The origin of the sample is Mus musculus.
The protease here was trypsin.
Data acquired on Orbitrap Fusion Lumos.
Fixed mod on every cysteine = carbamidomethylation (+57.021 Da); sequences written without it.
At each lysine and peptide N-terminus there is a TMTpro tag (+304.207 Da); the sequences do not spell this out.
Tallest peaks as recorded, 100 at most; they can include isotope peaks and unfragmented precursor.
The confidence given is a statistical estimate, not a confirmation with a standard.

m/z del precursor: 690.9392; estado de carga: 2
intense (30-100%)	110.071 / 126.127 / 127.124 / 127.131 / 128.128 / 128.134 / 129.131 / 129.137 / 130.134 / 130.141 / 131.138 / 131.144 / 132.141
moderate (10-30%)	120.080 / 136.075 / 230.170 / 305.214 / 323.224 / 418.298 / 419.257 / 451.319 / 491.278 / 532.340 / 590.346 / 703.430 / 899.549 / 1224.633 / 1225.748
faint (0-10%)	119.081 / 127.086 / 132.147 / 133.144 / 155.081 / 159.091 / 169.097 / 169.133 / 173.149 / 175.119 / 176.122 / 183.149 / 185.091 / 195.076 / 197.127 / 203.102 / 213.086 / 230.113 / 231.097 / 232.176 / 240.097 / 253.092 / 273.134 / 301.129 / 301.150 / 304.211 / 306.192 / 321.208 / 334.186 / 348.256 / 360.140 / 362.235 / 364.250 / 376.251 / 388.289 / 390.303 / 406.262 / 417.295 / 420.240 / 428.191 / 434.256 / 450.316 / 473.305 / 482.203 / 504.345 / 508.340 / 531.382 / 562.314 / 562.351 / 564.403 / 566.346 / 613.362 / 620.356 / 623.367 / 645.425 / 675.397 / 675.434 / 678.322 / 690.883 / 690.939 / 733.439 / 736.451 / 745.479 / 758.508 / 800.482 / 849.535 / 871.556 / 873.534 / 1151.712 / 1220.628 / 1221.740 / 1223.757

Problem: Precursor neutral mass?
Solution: In daltons, 1379.864, from (m/z − 1.00728) × 2.

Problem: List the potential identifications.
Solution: LNLIGDK
Estimated probability: 0.95

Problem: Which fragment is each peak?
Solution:
y1: 451.319
y2: 566.346
y3: 623.367
y4: 736.451
y5: 849.535
b1: 418.298
b2: 532.340
b3: 645.425
b4: 758.508
a1: 390.303
a2: 504.345
parent^2: 690.939
whole tag: 305.214
reporter: 126.127
reporter: 127.124
reporter: 127.131
reporter: 128.128
reporter: 128.134
reporter: 129.131
reporter: 129.137
reporter: 130.134
reporter: 130.141
reporter: 131.138
reporter: 131.144
reporter: 132.141
reporter: 132.147
reporter: 133.144

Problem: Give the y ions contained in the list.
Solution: y1, y2, y3, y4 and y5.

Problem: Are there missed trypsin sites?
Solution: No site was missed.

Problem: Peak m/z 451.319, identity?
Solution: m/z 451.319: y1, the last residue (K), charge 1+.

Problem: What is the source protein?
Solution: Translation machinery-associated protein 16 (Tma16, Q9CR02), residues 48 to 54.